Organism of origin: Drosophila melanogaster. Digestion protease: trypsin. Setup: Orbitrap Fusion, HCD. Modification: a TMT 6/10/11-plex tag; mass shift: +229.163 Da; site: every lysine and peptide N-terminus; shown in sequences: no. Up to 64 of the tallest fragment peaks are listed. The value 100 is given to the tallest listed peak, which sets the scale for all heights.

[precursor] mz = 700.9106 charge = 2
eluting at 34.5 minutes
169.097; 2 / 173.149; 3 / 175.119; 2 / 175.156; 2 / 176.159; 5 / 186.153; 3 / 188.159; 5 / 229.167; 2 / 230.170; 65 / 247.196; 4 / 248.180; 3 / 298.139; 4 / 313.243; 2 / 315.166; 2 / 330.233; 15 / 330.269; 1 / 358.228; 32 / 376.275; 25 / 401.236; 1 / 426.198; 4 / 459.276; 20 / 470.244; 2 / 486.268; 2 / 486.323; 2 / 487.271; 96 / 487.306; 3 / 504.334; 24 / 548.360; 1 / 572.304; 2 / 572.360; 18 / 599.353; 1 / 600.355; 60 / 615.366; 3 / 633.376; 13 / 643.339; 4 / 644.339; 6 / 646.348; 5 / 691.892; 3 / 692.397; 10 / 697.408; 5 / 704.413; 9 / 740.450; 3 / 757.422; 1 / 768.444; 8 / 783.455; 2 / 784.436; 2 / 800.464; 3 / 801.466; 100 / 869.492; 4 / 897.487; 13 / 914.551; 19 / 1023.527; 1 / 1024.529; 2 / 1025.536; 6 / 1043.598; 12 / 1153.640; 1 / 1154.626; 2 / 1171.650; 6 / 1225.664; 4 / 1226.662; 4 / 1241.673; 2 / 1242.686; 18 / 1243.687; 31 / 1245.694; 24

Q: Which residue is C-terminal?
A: K (lysine).

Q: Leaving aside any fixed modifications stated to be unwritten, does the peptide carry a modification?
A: Nope.

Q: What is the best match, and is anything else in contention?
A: QELPAEQK
Estimated confidence: 0.99
Could also be: none

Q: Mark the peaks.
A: internal PA at 169.097, whole tag at 230.170, internal PAE at 298.139, a1 at 330.233, b1 at 358.228, y1 at 376.275, y5++ at 401.236, internal PAEQ at 426.198, a2 at 459.276, b2-NH3 at 470.244, y2-H2O at 486.323, b2 at 487.271, y2-NH3 at 487.306, y2 at 504.334, a3 at 572.360, b3 at 600.355, y3-H2O at 615.366, y3 at 633.376, p-NH3++ at 692.397, b4 at 697.408, y4 at 704.413, a5 at 740.450, b5 at 768.444, y5-H2O at 783.455, y5-NH3 at 784.436, y5 at 801.466, a6 at 869.492, b6 at 897.487, y6 at 914.551, b7 at 1025.536, y7 at 1043.598

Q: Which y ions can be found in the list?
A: y1, y2, y3, y4, y5, y6 and y7.

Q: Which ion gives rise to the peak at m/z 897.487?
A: The peak at m/z 897.487 belongs to b6, i.e. the first 6 residues (QELPAE), charge 1+.

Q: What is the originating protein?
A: Importin beta11 (Impbeta11, Q7K0Q2), residues 105 to 112.